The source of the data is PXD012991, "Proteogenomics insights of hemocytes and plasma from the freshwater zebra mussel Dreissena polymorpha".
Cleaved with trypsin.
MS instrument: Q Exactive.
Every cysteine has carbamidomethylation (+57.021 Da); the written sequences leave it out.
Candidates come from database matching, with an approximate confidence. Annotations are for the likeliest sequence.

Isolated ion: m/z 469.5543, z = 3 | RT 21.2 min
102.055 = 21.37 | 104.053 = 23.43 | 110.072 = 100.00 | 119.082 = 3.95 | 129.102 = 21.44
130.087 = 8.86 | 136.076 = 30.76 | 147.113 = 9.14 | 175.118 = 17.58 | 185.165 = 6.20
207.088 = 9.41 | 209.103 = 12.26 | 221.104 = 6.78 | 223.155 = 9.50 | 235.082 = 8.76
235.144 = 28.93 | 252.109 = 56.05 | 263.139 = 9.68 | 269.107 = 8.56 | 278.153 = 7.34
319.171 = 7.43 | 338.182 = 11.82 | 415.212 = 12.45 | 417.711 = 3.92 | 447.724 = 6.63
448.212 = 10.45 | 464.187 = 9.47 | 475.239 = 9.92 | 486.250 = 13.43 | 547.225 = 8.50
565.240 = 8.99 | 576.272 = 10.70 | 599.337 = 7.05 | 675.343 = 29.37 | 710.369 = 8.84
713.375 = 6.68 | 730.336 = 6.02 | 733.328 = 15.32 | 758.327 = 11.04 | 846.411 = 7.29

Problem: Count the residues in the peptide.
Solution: A total of 12 residues.

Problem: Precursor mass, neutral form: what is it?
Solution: The calculation (m/z − 1.00728) × 3 returns 1405.641 Da.

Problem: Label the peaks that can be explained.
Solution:
102.055 imm E
104.053 imm M
110.072 imm H
129.102 y1-H2O
130.087 y1-NH3
147.113 y1
209.103 internal AH
235.082 b2-NH3
252.109 b2
269.107 internal HM
278.153 y2
415.212 y3
464.187 b4
486.250 y4
547.225 b5-H2O
565.240 b5
599.337 y5
713.375 y6

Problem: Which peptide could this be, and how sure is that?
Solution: HNPDTENLAHMK
Probability correct: 0.99
Runners-up: -

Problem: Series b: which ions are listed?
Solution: b2, b4 and b5.

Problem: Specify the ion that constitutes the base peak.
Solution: It is imm H at m/z 110.072: the immonium ion of histidine.